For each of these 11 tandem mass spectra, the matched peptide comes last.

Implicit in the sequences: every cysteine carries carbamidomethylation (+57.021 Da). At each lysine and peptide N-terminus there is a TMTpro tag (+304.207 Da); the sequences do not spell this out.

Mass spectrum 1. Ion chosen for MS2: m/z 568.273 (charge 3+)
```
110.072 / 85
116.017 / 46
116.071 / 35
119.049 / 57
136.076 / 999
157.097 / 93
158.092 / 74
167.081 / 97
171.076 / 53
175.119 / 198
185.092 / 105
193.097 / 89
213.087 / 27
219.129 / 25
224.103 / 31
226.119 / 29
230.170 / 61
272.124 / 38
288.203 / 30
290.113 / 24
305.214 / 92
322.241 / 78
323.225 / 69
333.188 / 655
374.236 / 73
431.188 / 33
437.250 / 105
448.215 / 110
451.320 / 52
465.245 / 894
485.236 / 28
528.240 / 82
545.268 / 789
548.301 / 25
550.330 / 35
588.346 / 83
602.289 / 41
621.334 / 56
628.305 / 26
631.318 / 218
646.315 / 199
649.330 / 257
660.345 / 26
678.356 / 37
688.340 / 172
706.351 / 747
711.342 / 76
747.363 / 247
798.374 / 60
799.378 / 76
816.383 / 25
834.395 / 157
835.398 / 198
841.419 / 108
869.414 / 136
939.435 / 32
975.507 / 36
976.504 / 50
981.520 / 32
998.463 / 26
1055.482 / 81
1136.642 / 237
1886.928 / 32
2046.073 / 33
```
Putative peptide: CPSGYSTTPDGTR
Assignment confidence: 0.99
Modifications: only the fixed ones
Formula: C64[13C]7H112N18[15N]2O26S
Identified fragments: imm(Y) (136.076) | int PS-CO (157.097) | y1-NH3 (158.092) | int PS-H2O (167.081) | y1 (175.119) | int PS (185.092) | int PD (213.087) | intact tag (305.214) | y3 (333.188) | y4-NH3 (431.188) | a1 (437.250) | y4 (448.215) | b1 (465.245) | y5-NH3 (528.240) | y5 (545.268) | a3 (621.334) | y6-H2O (628.305) | b3-H2O (631.318) | y6 (646.315) | b3 (649.330) | a4 (678.356) | b4-H2O (688.340) | b4 (706.351) | y7 (747.363) | y8-H2O (816.383) | y8 (834.395) | a5 (841.419) | b5 (869.414)

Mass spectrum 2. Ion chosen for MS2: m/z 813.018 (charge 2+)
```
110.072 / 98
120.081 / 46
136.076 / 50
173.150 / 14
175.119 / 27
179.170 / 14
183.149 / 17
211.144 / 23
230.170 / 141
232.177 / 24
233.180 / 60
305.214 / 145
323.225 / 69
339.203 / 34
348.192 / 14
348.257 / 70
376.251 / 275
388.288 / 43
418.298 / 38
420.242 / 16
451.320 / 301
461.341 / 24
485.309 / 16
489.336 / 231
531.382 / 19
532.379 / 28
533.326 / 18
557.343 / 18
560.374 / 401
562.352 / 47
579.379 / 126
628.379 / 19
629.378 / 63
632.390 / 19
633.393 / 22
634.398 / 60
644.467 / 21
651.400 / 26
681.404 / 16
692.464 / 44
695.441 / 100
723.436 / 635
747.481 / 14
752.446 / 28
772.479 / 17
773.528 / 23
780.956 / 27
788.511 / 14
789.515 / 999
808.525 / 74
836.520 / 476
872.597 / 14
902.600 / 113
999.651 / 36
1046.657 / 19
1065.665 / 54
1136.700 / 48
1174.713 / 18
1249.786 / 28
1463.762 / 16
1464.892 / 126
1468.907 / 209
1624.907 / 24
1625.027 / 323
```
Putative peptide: ALAYIPLQK
Assignment confidence: 0.99
Modifications: only the fixed ones
Formula: C65[13C]14H131N13[15N]4O18
Identified fragments: imm(Y) (136.076) | int IP-CO (183.149) | int IP (211.144) | intact tag (305.214) | int PLQ (339.203) | int LAY (348.192) | a1 (348.257) | b1 (376.251) | y1 (451.320) | a2 (461.341) | b2 (489.336) | a3 (532.379) | b3 (560.374) | y2-NH3 (562.352) | y2 (579.379) | y3 (692.464) | a4 (695.441) | b4 (723.436) | y4 (789.515) | a5 (808.525) | b5 (836.520) | y5 (902.600) | b7 (1046.657) | y6 (1065.665) | y7 (1136.700) | b8 (1174.713) | y8 (1249.786) | prec (1625.027)

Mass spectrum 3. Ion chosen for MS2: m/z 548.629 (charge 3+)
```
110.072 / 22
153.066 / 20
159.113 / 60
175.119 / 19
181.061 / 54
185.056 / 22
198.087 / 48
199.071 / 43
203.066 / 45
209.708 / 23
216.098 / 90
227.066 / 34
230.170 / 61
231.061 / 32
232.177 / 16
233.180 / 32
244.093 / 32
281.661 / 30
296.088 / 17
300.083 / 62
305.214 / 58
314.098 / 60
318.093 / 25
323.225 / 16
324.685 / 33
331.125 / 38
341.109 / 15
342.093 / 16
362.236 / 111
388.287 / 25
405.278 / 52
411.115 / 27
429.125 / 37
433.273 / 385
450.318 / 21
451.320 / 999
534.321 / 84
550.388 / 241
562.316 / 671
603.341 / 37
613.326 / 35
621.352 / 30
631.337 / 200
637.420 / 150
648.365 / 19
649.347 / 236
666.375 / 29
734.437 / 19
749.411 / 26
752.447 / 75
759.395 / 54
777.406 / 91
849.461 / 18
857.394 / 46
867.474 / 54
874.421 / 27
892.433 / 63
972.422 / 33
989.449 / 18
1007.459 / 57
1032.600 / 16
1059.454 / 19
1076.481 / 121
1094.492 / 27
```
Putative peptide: GAESQDDSVK
Assignment confidence: 0.99
Modifications: only the fixed ones
Formula: C56[13C]14H116N14[15N]4O26
Identified fragments: int DS-H2O (185.056) | int SQ-H2O (198.087) | int DS (203.066) | int SQ (216.098) | int DD (231.061) | int QD (244.093) | int DDS-H2O (300.083) | intact tag (305.214) | int DDS (318.093) | int SQD (331.125) | b1 (362.236) | a2 (405.278) | b2 (433.273) | y1 (451.320) | a3 (534.321) | y2 (550.388) | b3 (562.316) | a4 (621.352) | b4-H2O (631.337) | y3 (637.420) | b4 (649.347) | y4-H2O (734.437) | a5 (749.411) | y4 (752.447) | b5-H2O (759.395) | b5 (777.406) | y5-H2O (849.461) | y5 (867.474) | b6-H2O (874.421) | b6 (892.433) | b7-H2O (989.449) | b7 (1007.459) | b8-H2O (1076.481) | b8 (1094.492)

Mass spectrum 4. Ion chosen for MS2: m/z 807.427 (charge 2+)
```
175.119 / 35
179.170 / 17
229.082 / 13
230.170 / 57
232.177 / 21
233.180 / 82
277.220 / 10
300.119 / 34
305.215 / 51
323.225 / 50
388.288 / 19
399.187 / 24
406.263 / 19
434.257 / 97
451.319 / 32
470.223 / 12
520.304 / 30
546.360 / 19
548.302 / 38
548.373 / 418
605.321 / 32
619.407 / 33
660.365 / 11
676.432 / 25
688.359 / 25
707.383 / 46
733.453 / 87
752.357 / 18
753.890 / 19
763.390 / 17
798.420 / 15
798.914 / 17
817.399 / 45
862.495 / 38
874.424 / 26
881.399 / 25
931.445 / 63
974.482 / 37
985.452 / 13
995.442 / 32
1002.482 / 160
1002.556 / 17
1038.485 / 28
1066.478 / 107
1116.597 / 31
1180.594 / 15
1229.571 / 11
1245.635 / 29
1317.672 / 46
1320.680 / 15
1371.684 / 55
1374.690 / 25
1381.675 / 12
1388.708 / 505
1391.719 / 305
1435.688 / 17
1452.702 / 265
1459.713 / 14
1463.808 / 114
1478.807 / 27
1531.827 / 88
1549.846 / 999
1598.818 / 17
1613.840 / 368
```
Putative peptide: ENGM[+15.9949]EGGAPK
Assignment confidence: 0.99
Modifications: oxidation on M4
Formula: C55[13C]14H114N14[15N]4O23S
Identified fragments: intact tag (305.215) | a1 (406.263) | b1 (434.257) | y1 (451.319) | a2 (520.304) | b2 (548.302) | y2 (548.373) | b3 (605.321) | y3 (619.407) | y4 (676.432) | b4-CH4SO (688.359) | y5 (733.453) | b4 (752.357) | prec-H2O++ (798.420) | prec-NH3++ (798.914) | b5-CH4SO (817.399) | y6 (862.495) | b6-CH4SO (874.424) | b5 (881.399) | b7-CH4SO (931.445) | b7 (995.442) | b8-CH4SO (1002.482) | y8-CH4SO (1002.556) | a8 (1038.485) | b8 (1066.478) | y9-CH4SO (1116.597) | y9 (1180.594) | prec (1613.840)

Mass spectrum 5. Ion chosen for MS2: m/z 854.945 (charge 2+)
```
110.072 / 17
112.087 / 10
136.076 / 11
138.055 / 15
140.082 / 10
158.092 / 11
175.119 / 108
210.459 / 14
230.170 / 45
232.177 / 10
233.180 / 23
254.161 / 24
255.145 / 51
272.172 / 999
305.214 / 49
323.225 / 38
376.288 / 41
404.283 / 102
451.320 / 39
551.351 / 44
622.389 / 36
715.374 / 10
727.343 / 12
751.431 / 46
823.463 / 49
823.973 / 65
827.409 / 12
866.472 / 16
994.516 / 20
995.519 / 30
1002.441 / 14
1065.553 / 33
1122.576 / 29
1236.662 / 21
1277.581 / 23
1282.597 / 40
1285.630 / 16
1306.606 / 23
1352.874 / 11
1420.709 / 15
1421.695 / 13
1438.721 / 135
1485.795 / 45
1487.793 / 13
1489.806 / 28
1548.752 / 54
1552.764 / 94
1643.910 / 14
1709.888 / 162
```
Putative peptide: VFAENEAGLSDPR
Assignment confidence: 0.99
Modifications: only the fixed ones
Formula: C68[13C]7H118N18[15N]2O25
Identified fragments: imm(R-NH3) (112.087) | y1-NH3 (158.092) | y1 (175.119) | y2-H2O (254.161) | y2-NH3 (255.145) | y2 (272.172) | intact tag (305.214) | a1 (376.288) | b1 (404.283) | b2 (551.351) | b3 (622.389) | y7 (715.374) | b4 (751.431) | b6 (994.516) | b7 (1065.553) | b8 (1122.576)

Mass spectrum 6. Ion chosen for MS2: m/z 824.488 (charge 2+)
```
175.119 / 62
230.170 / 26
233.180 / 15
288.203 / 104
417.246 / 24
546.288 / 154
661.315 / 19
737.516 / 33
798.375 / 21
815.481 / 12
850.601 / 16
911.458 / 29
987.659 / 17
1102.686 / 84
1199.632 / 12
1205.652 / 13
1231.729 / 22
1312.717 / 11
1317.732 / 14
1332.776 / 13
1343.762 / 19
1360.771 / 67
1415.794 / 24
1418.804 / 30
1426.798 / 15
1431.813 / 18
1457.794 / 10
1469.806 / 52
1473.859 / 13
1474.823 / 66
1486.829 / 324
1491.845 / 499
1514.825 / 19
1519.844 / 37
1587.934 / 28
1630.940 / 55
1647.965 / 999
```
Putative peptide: KLHDEEIR
Assignment confidence: 0.90
Runners-up: KIHDEELR (0.10)
Leucine and isoleucine cannot be told apart here.
Modifications: only the fixed ones
Formula: C60[13C]14H124N16[15N]4O21
Identified fragments (top candidate): y1 (175.119) | y2 (288.203) | y3 (417.246) | y4 (546.288) | y5 (661.315) | b1 (737.516) | y6 (798.375) | prec-H2O++ (815.481) | b2 (850.601) | y7 (911.458) | b3 (987.659) | b4 (1102.686) | b5 (1231.729) | a6 (1332.776) | b6 (1360.771) | b7 (1473.859) | prec (1647.965)

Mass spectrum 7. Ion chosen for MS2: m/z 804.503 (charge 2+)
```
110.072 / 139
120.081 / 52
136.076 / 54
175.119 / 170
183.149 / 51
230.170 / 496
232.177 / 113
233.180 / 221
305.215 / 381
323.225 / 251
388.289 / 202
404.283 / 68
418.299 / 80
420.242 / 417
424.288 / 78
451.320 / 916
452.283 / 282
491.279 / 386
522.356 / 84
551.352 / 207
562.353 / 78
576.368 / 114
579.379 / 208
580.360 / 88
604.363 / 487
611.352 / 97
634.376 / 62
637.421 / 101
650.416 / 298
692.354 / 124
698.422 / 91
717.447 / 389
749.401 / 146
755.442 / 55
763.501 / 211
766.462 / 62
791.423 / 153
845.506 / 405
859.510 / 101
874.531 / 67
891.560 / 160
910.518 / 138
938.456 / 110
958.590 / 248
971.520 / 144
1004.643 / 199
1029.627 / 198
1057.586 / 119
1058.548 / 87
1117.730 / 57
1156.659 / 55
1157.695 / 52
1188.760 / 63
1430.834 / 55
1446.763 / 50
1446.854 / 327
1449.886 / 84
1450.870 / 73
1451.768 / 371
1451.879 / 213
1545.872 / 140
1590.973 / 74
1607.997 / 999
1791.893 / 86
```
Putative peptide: DAIIQLAQK
Assignment confidence: 0.99
Modifications: only the fixed ones
Formula: C60[13C]14H128N14[15N]4O20
Identified fragments: intact tag (305.215) | b1 (420.242) | y1 (451.320) | b2 (491.279) | y2-NH3 (562.353) | a3 (576.368) | y2 (579.379) | b3 (604.363) | y3 (650.416) | b4 (717.447) | y4 (763.501) | b5 (845.506) | y5-NH3 (874.531) | y5 (891.560) | b6 (958.590) | y6 (1004.643) | b7 (1029.627) | y7 (1117.730) | b8 (1157.695) | y8 (1188.760) | prec (1607.997)

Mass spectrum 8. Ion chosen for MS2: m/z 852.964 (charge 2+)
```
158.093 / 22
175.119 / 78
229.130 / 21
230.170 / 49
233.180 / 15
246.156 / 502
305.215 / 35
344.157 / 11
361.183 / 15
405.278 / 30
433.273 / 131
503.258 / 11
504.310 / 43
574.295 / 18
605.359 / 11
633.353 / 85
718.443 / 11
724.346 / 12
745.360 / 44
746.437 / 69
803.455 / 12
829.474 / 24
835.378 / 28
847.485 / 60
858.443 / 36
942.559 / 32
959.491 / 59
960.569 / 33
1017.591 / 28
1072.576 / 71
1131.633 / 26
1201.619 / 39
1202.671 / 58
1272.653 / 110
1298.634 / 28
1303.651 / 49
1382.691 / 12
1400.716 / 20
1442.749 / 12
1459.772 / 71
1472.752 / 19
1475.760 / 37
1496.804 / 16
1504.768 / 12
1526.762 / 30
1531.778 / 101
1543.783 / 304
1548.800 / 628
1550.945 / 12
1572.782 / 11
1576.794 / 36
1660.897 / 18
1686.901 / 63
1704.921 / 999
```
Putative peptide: QAELTLGNAAADAR
Assignment confidence: 0.99
Modifications: only the fixed ones
Formula: C65[13C]7H122N20[15N]2O25
Identified fragments: y1-NH3 (158.093) | y1 (175.119) | y2-NH3 (229.130) | y2 (246.156) | intact tag (305.215) | y3-NH3 (344.157) | y3 (361.183) | a1 (405.278) | b1 (433.273) | y5 (503.258) | b2 (504.310) | y6 (574.295) | a3 (605.359) | b3 (633.353) | a4 (718.443) | y8 (745.360) | b4 (746.437) | b5-H2O (829.474) | b5 (847.485) | y9 (858.443) | b6-H2O (942.559) | y10 (959.491) | b6 (960.569) | b7 (1017.591) | y11 (1072.576) | b8 (1131.633) | y12 (1201.619) | b9 (1202.671) | y13 (1272.653) | b12-NH3 (1442.749) | b12 (1459.772) | prec (1704.921)

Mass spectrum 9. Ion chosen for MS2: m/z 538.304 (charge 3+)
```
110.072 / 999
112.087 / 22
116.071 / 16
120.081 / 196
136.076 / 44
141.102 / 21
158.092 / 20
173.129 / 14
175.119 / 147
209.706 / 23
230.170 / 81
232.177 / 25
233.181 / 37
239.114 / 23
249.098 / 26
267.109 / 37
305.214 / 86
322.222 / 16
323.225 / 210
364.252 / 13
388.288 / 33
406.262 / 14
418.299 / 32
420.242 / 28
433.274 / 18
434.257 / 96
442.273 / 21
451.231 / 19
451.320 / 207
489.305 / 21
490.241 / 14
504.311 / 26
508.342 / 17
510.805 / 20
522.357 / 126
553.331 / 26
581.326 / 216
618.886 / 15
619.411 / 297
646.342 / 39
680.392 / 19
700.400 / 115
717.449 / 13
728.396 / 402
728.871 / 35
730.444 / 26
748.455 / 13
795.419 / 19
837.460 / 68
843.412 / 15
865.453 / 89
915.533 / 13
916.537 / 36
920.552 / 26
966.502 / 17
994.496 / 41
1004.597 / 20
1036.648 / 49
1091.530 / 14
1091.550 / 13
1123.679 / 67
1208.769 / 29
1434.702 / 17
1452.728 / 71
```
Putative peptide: EFFHEPAK
Assignment confidence: 0.99
Modifications: only the fixed ones
Formula: C64[13C]14H115N13[15N]4O19
Identified fragments: imm(H) (110.072) | imm(F) (120.081) | int HE-CO (239.114) | int HE-H2O (249.098) | int HE (267.109) | intact tag (305.214) | a1 (406.262) | b1 (434.257) | y1 (451.320) | y2 (522.357) | a2 (553.331) | b2 (581.326) | y3 (619.411) | a3 (700.400) | b3 (728.396) | y4-H2O (730.444) | y4 (748.455) | a4 (837.460) | b4 (865.453) | a5 (966.502) | b5 (994.496) | b6 (1091.550)

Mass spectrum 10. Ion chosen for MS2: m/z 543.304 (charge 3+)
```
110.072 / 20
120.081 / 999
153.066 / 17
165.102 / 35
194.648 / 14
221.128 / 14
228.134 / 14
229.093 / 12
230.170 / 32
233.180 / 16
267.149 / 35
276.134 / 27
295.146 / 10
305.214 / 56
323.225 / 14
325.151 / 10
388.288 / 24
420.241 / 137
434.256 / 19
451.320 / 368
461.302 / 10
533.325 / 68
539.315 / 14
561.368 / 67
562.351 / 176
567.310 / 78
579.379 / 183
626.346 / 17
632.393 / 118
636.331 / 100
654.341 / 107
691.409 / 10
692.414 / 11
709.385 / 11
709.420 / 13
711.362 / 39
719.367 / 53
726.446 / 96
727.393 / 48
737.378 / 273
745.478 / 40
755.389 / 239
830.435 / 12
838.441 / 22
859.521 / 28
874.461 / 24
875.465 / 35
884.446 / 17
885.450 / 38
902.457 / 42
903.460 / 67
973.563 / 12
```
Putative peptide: DFSTFFQK
Assignment confidence: 0.99
Modifications: only the fixed ones
Formula: C65[13C]14H116N12[15N]4O20
Identified fragments: imm(F) (120.081) | int FF-CO (267.149) | int FQ (276.134) | int FF (295.146) | intact tag (305.214) | b1 (420.241) | y1 (451.320) | a2 (539.315) | y2-H2O (561.368) | y2-NH3 (562.351) | b2 (567.310) | y2 (579.379) | a3 (626.346) | b3-H2O (636.331) | b3 (654.341) | y3-NH3 (709.420) | y3 (726.446) | a4 (727.393) | b4-H2O (737.378) | b4 (755.389) | a5 (874.461) | b5-H2O (884.446) | b5 (902.457)

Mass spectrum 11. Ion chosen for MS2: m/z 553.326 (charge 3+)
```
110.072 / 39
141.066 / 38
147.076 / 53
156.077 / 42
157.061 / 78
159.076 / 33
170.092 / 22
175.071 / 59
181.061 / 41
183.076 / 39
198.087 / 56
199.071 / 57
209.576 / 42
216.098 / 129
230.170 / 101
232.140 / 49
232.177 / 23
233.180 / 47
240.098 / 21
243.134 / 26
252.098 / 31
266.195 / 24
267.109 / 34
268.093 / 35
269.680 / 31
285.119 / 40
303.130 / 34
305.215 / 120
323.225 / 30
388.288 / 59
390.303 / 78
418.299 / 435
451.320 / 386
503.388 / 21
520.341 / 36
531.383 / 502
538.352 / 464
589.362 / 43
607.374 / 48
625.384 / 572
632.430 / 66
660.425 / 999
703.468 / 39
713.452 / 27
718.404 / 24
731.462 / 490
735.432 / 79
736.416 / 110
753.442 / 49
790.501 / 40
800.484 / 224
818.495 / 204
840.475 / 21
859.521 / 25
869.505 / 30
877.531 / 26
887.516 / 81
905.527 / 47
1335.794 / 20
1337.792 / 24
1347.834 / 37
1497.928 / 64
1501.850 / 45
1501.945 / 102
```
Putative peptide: LLEASSQSSK
Assignment confidence: 0.99
Modifications: only the fixed ones
Formula: C59[13C]14H126N14[15N]4O24
Identified fragments: int AS-H2O (141.066) | int SS-CO (147.076) | int SS-H2O (157.061) | int AS (159.076) | int SS (175.071) | int SQ-H2O (198.087) | int SQ (216.098) | int LE (243.134) | y2++ (269.680) | int SSQ-H2O (285.119) | int SSQ (303.130) | intact tag (305.215) | a1 (390.303) | b1 (418.299) | y1 (451.320) | a2 (503.388) | y2-H2O (520.341) | b2 (531.383) | y2 (538.352) | y3-H2O (607.374) | y3 (625.384) | a3 (632.430) | b3 (660.425) | a4 (703.468) | b4-H2O (713.452) | b4 (731.462) | y4-H2O (735.432) | y4-NH3 (736.416) | y4 (753.442) | a5 (790.501) | b5-H2O (800.484) | b5 (818.495) | y5 (840.475) | a6 (877.531) | b6-H2O (887.516) | b6 (905.527)

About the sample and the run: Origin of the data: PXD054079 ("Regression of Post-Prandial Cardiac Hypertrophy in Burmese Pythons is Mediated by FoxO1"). The material is from Python bivittatus. The protease used was trypsin. Tandem mass spectra were obtained on Q Exactive HF-X. Multiply charged fragments may be listed at their singly charged m/z, since the data were charge-deconvoluted.